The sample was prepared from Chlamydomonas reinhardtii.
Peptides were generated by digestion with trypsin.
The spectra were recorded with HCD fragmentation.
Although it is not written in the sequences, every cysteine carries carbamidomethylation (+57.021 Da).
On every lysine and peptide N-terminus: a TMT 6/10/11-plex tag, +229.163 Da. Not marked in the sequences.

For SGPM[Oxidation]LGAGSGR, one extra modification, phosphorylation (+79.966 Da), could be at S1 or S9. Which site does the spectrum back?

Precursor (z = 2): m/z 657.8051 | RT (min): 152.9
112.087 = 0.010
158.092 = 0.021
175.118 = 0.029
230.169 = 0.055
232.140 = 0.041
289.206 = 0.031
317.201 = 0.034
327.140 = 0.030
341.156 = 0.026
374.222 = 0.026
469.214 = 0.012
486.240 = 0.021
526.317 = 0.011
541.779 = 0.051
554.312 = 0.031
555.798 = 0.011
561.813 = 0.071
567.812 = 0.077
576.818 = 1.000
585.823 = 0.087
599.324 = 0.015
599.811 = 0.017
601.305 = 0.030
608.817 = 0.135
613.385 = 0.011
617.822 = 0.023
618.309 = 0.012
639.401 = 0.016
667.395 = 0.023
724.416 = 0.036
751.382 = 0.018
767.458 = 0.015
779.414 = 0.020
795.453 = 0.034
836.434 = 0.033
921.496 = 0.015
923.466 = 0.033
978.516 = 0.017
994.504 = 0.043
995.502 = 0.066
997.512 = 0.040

What is seen for b1 at 317.201, b2 at 374.222 and b4 at 618.309 fits S9 and does not fit S1. The site of modification is S9; the peptide is SGPM[Oxidation]LGAGS[Phospho]GR.

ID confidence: very high, 99%
Assigned peaks:
* 608.817 = precursor-H3PO4++
* 230.169 = tag ion
* 232.140 = y2
* 724.416 = b6-CH4SO
* 317.201 = b1
* 795.453 = b7-CH4SO
* 554.312 = b4-CH4SO
* 289.206 = a1
* 175.118 = y1
* 374.222 = b2
* 667.395 = b5-CH4SO
* 486.240 = y6-H3PO4
* 158.092 = y1-NH3
* 599.324 = y7-H3PO4
* 618.309 = b4
* 112.087 = imm(R-NH3)